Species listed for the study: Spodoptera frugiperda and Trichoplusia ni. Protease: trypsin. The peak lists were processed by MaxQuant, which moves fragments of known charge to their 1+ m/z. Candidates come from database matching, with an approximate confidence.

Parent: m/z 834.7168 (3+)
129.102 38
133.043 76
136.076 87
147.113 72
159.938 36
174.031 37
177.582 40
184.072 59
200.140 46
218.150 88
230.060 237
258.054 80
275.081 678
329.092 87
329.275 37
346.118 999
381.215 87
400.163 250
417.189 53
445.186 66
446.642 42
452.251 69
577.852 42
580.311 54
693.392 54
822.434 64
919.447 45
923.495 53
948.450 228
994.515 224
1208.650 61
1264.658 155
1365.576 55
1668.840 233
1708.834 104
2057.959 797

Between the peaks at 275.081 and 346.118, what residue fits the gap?
The separation is 71.037, consistent with alanine (A) at residue mass 71.037.

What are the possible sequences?
C[Carbamidomethyl]NAVYGEYGSHGNVATELQAYAK (99%)

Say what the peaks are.
129.102 -> y(1)-H2O, 133.043 -> a(1), 136.076 -> Imm-Y, 147.113 -> y(1), 200.140 -> y(2)-H2O, 218.150 -> y(2), 258.054 -> b(2)-NH3, 275.081 -> b(2), 329.092 -> b(3)-NH3, 346.118 -> b(3), 381.215 -> y(3), 417.189 -> a(4), 445.186 -> b(4), 452.251 -> y(4), 580.311 -> y(5), 693.392 -> y(6), 822.434 -> y(7), 919.447 -> y(17)^2, 923.495 -> y(8), 994.515 -> y(9), 1264.658 -> y(12), 1708.834 -> y(16), 2057.959 -> y(19)